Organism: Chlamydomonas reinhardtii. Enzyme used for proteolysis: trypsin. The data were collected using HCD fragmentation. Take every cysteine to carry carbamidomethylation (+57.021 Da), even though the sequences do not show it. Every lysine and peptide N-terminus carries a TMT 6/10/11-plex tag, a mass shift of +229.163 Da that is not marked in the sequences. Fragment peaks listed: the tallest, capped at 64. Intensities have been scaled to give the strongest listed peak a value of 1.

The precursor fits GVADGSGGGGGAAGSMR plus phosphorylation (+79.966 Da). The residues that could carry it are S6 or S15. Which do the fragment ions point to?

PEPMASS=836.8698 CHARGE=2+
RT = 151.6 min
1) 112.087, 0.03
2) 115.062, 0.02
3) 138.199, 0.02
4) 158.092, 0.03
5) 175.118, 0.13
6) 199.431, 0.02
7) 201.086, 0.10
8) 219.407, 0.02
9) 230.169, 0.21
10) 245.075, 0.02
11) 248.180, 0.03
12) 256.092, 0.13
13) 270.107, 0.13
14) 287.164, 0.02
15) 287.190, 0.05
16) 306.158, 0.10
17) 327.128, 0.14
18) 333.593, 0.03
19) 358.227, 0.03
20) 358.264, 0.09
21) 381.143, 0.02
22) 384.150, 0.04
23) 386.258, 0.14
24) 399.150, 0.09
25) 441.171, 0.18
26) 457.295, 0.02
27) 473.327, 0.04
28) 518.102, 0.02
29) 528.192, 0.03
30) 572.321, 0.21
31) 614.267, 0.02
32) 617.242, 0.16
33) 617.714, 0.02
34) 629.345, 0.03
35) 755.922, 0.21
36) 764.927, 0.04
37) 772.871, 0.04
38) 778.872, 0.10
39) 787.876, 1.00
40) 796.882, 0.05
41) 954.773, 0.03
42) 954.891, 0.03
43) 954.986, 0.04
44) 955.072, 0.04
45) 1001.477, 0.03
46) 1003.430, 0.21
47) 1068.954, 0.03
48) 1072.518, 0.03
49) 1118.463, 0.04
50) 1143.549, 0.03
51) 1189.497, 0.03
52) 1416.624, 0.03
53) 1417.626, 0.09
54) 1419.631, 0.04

The site of modification is S15; the peptide is GVADGSGGGGGAAGS[+79.9663]MR. Putting the modification on S15 matches b11 at 1001.477, b12 at 1072.518 and b13 at 1143.549; putting it on S6 does not.

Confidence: very strong
Identified fragments:
- 112.087: imm. R-NH3
- 158.092: y1-NH3
- 175.118: y1
- 230.169: cleaved tag
- 287.190: b1
- 306.158: y2
- 358.264: a2
- 386.258: b2
- 457.295: b3
- 572.321: b4
- 629.345: b5
- 787.876: prec-H3PO4²⁺
- 1001.477: b11
- 1003.430: y13-H3PO4
- 1072.518: b12
- 1118.463: y14-H3PO4
- 1143.549: b13
- 1189.497: y15-H3PO4